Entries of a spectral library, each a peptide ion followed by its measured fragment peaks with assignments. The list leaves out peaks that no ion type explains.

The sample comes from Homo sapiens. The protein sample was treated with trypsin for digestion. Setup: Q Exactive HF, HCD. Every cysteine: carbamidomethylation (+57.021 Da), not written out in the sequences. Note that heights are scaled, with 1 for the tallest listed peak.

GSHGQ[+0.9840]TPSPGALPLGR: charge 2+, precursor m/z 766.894
[110.0717,0.508] imm H
[127.0871,0.100] internal PG-CO
[155.0817,0.060] internal PG
[175.1193,0.056] y1
[187.0717,0.040] internal GQ[+0.9840]
[195.0882,0.112] internal HG
[226.1187,0.101] internal PGA
[264.1092,0.168] b3-H2O
[282.1198,0.307] b3
[324.1301,0.048] internal HGQ[+0.9840]
[339.1411,0.166] b4
[339.2033,0.047] internal PGAL
[425.1784,0.031] internal HGQ[+0.9840]T
[440.1890,0.065] a5
[442.2766,0.289] y4
[450.1729,0.036] b5-H2O
[468.1829,0.277] b5
[541.2363,0.033] a6
[551.2207,0.145] b6-H2O
[555.3602,0.039] y5
[569.2314,0.188] b6
[685.8582,0.046] y14-H2O²⁺
[694.8665,0.120] y14²⁺
[695.3676,0.120] y14²⁺ 13C
[757.8867,0.034] precursor-H2O²⁺
[780.4740,0.254] y8
[867.5098,0.056] y9
[964.5568,1.000] y10
[1065.6064,0.339] y11
[1194.6450,0.065] y12
[1234.6309,0.036] y13-NH3
[1251.6720,0.303] y13
How sure: 0.99

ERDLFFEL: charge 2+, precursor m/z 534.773
[102.0554,0.197] a1
[120.0811,1.000] imm F
[132.1021,0.388] y1
[243.1340,0.247] y2-H2O
[277.1180,0.132] internal FE
[401.1787,0.067] b3
[514.2601,0.053] b4
[633.3352,0.190] a5
[661.3307,0.418] b5
[780.4017,0.292] a6
[808.3986,0.246] b6
[909.4449,0.156] a7
[937.4348,0.051] b7
How sure: 0.95

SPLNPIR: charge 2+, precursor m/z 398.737
[157.0973,0.687] a2
[158.0927,0.081] y1-NH3
[175.1191,0.556] y1
[183.1494,0.474] internal PL-CO
[185.0922,0.387] b2
[211.1444,0.245] internal PL
[228.1341,0.121] internal LN
[280.1654,0.161] b3-H2O
[288.2034,0.050] y2
[298.1746,0.084] b3
[325.1867,0.160] internal PLN
[355.2214,0.218] y6²⁺
[368.2293,0.165] y3-NH3
[385.2556,0.755] y3
[482.2715,0.186] y4-NH3
[499.2990,1.000] y4
[612.3832,0.857] y5
[709.4338,0.064] y6
How sure: 0.99

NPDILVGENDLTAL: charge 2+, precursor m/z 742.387
[102.0555,0.129] imm E
[132.1022,0.833] y1
[145.0976,0.582] internal TA-CO
[173.0923,0.646] internal TA
[185.0918,0.191] internal PD-CO
[187.0717,0.160] internal GE
[197.1283,0.206] internal LT-H2O
[203.1394,0.750] y2
[212.1034,0.590] b2
[213.0868,0.225] internal PD
[215.1396,0.138] internal LT
[230.0773,0.170] internal ND
[286.1397,0.109] internal VGE
[304.1873,0.173] y3
[309.1212,0.112] b3-H2O
[326.1721,0.456] internal PDI
[327.1307,0.237] b3
[416.1422,0.206] internal GEND
[423.1869,0.136] b4-NH3
[440.2144,1.000] b4
[525.3034,0.132] a5
[536.2712,0.449] b5-NH3
[538.3240,0.097] internal PDILV
[553.2989,0.774] b5
[635.3403,0.454] b6-NH3
[652.3661,0.833] b6
[838.4350,0.151] b8
[1067.4994,0.215] b10
How sure: 0.99